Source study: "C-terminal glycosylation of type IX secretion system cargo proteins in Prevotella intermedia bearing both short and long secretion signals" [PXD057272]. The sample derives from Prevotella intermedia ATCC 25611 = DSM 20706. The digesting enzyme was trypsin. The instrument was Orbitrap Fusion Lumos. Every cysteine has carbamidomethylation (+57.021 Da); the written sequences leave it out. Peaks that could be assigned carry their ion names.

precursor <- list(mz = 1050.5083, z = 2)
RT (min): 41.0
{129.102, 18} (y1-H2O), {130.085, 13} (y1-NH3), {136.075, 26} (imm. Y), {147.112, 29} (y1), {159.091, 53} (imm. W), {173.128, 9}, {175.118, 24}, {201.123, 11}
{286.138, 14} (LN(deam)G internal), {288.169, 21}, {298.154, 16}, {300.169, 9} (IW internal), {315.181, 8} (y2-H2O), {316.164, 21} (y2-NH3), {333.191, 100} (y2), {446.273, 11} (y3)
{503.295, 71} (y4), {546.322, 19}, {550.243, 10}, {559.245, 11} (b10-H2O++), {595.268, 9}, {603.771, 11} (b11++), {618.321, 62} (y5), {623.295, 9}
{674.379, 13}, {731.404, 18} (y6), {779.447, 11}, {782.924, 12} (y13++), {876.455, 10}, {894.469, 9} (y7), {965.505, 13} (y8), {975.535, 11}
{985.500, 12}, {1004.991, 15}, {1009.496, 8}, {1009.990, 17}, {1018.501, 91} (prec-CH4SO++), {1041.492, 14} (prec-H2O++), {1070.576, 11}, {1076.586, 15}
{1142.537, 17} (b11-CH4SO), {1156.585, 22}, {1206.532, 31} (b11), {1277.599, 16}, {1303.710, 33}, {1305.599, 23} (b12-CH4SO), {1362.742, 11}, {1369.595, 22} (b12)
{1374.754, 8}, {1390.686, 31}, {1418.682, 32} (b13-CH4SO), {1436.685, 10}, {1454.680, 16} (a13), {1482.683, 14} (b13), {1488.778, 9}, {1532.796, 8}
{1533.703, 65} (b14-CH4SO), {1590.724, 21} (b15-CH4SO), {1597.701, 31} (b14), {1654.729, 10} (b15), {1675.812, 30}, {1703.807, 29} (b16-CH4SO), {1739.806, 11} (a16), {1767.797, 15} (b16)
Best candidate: M(ox)SDADRLQTTAYLN(deam)GIWK, probability 99%
Modified residues: oxidation on M1 and deamidation on N14; Molecular formula: C91H142N24O31S; Monoisotopic mass: 2098.9994 Da; Error: +1.3 ppm; Intensity explained: 69%; Bond coverage: 9 of 17; Taxon: Prevotella intermedia; Order not shown by the fragments: M1-D5, R6-T10